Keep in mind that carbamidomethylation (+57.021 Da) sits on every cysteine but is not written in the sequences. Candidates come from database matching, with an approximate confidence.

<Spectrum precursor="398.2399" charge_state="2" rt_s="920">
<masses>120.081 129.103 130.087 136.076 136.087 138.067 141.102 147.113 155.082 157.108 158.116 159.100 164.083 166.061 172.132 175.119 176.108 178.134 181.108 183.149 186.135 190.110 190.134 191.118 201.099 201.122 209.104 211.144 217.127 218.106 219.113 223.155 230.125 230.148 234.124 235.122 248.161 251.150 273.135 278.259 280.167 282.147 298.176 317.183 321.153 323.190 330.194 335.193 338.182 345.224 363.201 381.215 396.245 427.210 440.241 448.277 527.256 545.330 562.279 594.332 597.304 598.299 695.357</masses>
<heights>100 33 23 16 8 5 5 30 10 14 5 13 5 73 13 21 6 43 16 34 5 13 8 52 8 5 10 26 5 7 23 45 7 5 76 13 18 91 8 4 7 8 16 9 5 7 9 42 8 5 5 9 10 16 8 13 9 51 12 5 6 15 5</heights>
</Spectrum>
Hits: {"LHPLSTK": "98%"}
Mods: none; Calculated monoisotopic mass: 794.4650 Da; Precursor error: +0.3 ppm; Backbone bonds with an ion: 5 of 6; From protein: RNase adapter protein RapZ (rapZ, Q9ZA87); Position in protein: 103-109; Organism: Proteus mirabilis; Order not fixed by the main ion series: L1-H2
Ion assignments: 129.10 is y1-H2O, 130.09 is y1-NH3, 147.11 is y1, 223.16 is a2, 230.15 is y2-H2O, 248.16 is y2, 251.15 is b2, 280.17 is internal PLS-H2O, 298.18 is internal PLS, 317.18 is y3-H2O, 330.19 is b3-H2O, 335.19 is y3, 448.28 is y4, 545.33 is y5

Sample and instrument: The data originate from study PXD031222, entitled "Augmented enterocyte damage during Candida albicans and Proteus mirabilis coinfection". Species in the dataset: Candida albicans and Proteus mirabilis HI4320. Protease for the digest: trypsin. The instrument in this experiment was Q Exactive HF.